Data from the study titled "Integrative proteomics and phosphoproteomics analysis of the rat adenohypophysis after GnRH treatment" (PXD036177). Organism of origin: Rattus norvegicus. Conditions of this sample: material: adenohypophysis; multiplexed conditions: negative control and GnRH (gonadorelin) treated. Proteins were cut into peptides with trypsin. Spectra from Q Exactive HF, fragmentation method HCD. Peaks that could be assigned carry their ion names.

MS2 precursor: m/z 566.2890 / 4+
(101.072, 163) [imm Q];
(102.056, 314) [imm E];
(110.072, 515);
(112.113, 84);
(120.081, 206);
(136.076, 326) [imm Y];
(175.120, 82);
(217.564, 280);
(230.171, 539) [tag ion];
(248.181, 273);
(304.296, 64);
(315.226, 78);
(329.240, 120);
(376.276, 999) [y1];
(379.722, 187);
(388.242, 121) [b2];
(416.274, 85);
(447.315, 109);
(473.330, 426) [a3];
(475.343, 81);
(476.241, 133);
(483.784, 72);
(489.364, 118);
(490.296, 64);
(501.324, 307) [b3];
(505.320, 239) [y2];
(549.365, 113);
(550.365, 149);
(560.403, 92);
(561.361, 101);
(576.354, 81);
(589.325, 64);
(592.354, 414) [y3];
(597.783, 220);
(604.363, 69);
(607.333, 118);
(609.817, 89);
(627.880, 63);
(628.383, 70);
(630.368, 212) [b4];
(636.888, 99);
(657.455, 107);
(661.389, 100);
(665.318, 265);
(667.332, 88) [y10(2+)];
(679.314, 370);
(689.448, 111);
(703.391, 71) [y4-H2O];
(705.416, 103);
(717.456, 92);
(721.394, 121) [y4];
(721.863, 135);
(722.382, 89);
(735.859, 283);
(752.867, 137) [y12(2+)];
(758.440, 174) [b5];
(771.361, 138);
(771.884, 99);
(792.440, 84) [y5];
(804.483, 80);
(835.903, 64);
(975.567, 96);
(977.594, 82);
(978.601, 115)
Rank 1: (+229.16)-TGLEQGNDAGYLAESEK(+229.16) and a sodium ion in place of a proton (+21.982 Da), position not fixed by the fragments
Conf.: 90%
Protein: Trifunctional enzyme subunit alpha, mitochondrial (Hadha, Q64428)
Taxon: Rattus norvegicus